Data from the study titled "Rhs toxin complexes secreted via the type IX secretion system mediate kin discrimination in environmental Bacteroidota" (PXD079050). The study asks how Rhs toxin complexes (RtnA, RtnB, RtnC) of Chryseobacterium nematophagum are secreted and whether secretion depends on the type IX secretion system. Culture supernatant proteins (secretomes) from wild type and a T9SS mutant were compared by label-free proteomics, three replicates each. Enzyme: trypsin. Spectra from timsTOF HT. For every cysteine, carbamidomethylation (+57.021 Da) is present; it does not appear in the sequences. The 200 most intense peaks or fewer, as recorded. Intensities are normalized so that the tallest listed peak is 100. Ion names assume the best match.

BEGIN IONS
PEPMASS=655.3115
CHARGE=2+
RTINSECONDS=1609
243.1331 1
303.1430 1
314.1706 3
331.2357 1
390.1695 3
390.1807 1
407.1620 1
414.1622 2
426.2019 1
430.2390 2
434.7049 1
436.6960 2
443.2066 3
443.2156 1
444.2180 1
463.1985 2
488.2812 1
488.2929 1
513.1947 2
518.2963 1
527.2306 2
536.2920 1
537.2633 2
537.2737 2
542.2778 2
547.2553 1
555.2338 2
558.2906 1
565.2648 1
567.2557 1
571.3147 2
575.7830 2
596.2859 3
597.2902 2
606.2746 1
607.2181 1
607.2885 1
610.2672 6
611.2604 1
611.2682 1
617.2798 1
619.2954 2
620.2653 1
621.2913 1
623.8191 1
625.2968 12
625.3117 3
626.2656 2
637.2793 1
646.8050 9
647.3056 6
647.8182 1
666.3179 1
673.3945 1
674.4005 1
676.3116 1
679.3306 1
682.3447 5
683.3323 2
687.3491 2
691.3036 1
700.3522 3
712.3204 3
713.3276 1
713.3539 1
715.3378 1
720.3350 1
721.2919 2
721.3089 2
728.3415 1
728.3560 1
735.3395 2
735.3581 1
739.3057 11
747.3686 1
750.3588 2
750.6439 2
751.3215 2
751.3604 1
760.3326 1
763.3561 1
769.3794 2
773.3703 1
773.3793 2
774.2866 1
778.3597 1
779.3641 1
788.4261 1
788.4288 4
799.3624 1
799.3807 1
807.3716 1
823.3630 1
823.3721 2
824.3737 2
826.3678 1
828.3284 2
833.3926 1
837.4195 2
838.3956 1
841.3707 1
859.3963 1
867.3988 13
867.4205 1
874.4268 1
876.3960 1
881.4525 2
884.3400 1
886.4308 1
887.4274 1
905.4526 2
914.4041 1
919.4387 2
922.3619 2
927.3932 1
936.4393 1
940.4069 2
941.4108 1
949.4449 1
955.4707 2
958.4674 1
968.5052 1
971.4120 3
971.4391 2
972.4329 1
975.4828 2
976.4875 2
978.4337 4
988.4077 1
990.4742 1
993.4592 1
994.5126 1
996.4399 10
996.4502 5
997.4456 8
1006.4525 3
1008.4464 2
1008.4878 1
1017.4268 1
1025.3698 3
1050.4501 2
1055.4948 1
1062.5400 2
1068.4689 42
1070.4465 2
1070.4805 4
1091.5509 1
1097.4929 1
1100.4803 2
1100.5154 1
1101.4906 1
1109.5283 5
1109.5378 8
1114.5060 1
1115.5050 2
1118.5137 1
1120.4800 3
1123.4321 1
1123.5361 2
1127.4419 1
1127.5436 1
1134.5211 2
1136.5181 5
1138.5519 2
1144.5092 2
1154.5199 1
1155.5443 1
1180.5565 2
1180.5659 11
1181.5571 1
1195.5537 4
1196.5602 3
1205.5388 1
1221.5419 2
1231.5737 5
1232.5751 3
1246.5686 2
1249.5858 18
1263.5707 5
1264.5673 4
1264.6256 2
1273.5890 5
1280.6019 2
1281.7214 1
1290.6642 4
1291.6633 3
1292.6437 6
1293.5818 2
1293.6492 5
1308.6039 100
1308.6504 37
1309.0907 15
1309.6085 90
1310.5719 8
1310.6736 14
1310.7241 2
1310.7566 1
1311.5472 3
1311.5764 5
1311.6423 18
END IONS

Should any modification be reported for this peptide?
No modification to report.

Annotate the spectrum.
y2 +FH at 303.1430, y3 +S at 390.1807, y5 +GY at 610.2672, y6 +E at 739.3057, y7 +K at 867.3988, y8 +E at 996.4399, y9 +L at 1109.5283, y10 +A at 1180.5659, b3 +EAL at 314.1706, b4 +E at 443.2156, b5 +K at 571.3147, b6 +E at 700.3522, b10 at 1154.5199, y6-H2O at 721.2919, y8-H2O at 978.4337, b6-H2O at 682.3447, b6-NH3 at 683.3323, b10-H2O at 1136.5181, precursor-NH3++ at 646.8050, precursor at 1309.6085, y5 13C at 611.2682, precursor-NH3++ 13C at 647.3056, y8 13C at 997.4456

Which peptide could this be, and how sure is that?
EALEKEGYSFH (prob. 99%)
Likely also present: KIPGDAMTAYDK (2+), giving y5 at 597.2902, y7 at 799.3624, y9 at 971.4120, y10 at 1068.4689, y11 at 1181.5571